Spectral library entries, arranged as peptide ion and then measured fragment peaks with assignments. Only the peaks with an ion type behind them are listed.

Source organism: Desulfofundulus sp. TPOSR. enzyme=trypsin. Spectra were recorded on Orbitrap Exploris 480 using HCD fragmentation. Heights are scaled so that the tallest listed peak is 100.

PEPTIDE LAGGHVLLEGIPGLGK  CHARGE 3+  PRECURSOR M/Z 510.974
102.056 7 immonium E
129.103 22 y1-H2O+
155.083 15 int PG
157.135 21 a2+
185.130 7 b2+
204.135 15 y2+
228.136 6 int GLG
236.151 28 y5++
252.111 13 int GGH
268.159 8 b6++
323.147 7 int AGGH
325.188 11 int GIPG
351.181 9 int GGHV
471.296 100 y5+
507.307 10 a6+
535.302 19 b6+
641.400 14 y7+
648.384 24 b7+
673.898 8 y14++
709.420 14 y15++
761.458 8 b8+
770.439 11 y8+
883.532 9 y9+
890.505 9 b9+
947.547 26 b10+
996.626 12 y10+
Assignment confidence: 99%

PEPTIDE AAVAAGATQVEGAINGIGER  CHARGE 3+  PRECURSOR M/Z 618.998
101.072 18 immonium Q
102.056 30 immonium E
115.087 18 a2+
143.083 22 b2+
158.094 27 y1-NH3+
175.120 32 y1+
230.115 17 int GAT
242.152 48 b3+
285.156 16 int ING
313.187 20 b4+
361.185 35 y3+
499.259 16 y10-H2O++
531.290 44 y5+
645.333 96 y6+
741.388 17 b9+
758.415 47 y7+
829.456 23 y8+
886.479 100 y9+
1015.521 76 y10+
1114.594 35 y11+
Assignment confidence: 99%

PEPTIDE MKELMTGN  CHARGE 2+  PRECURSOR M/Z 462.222
102.056 20 immonium E
104.053 59 immonium M
133.061 100 y1+
173.056 43 y2-NH3+
190.083 41 y2+
260.145 12 b2+
274.107 7 y3-NH3+
291.132 30 y3+
371.177 14 b3-H2O+
374.177 7 int ELM
389.190 16 b3+
422.174 11 y4+
502.275 16 b4+
633.312 14 b5+
716.355 6 b6-H2O+
734.366 7 b6+
773.377 7 b7-H2O+
775.373 21 y7-NH3+
792.385 20 y7+
Assignment confidence: 99%

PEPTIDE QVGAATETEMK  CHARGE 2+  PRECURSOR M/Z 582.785
101.071 15 a1+
129.066 12 int GA
129.103 40 y1-H2O+
147.114 23 y1+
200.140 60 a2+
210.124 13 b2-H2O+
268.131 11 b3-NH3+
278.155 24 y2+
338.181 9 b4-H2O+
339.168 21 b4-NH3+
508.243 23 y4+
573.782 85 precursor-H2O++
637.282 20 y5+
738.338 46 y6+
809.378 60 y7+
869.400 11 b9-H2O+
919.416 10 y9-H2O+
937.438 100 y9+
Assignment confidence: 99%

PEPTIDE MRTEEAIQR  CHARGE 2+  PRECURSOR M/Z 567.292
101.071 15 immonium Q
104.053 27 immonium M
112.088 11 immonium R-NH3
175.120 79 y1+
271.124 42 b2-NH3+
286.152 24 y2-NH3+
288.151 20 b2+
303.178 8 y2+
359.666 9 b6++
416.264 7 y3+
487.301 41 y4+
493.260 19 y8-NH3++
501.773 11 y8++
518.243 17 b4+
558.290 49 precursor-H2O++
558.782 64 precursor-NH3++
616.344 34 y5+
647.282 31 b5+
718.322 55 b6+
745.387 24 y6+
803.412 27 a7+
828.424 10 y7-H2O+
831.409 58 b7+
846.436 100 y7+
931.476 19 a8+
959.467 55 b8+
985.507 18 y8-NH3+
Assignment confidence: 99%